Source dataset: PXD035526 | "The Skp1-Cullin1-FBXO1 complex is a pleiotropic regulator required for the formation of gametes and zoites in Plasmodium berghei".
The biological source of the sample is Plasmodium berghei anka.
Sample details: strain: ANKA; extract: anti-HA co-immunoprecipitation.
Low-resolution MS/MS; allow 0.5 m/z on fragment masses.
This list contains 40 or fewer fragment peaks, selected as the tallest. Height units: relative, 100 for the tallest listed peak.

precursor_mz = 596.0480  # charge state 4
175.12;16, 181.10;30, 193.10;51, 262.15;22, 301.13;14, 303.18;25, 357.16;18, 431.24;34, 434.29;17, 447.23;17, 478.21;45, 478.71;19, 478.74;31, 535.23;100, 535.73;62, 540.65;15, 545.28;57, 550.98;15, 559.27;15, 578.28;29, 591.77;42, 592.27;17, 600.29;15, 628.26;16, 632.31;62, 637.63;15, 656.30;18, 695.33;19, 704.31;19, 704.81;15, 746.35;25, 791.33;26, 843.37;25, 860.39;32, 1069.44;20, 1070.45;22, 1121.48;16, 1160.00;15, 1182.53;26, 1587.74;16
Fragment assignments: none made
What it could be: no confident match
Observed mass: 2380.163 Da